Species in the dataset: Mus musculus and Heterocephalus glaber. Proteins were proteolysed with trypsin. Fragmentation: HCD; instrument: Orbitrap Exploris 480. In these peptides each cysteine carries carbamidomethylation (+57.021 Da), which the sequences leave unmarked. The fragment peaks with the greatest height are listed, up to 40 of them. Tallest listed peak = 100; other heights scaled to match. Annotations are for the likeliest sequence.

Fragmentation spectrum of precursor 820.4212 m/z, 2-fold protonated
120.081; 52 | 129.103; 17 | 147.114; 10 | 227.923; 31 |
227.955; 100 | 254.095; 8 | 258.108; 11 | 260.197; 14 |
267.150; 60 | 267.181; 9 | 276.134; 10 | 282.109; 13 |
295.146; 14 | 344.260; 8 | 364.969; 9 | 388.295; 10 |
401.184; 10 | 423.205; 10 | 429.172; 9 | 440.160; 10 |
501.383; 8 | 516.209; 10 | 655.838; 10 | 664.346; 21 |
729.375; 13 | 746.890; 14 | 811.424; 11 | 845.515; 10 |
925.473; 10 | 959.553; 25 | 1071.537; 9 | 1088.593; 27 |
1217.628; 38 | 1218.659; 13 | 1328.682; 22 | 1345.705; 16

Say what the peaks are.
120.081 (immonium F); 129.103 (y1-H2O); 147.114 (y1); 258.108 (int. QE); 260.197 (y2); 267.150 (a2); 276.134 (int. FQ); 295.146 (b2); 388.295 (y3); 423.205 (b3); 501.383 (y4); 664.346 (y11-H2O^2); 746.890 (y12^2); 811.424 (precursor-H2O^2); 845.515 (y7); 959.553 (y8); 1088.593 (y9); 1328.682 (y11-NH3); 1345.705 (y11)

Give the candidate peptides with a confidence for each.
FFQEENTENLKLK (prob. 0.99)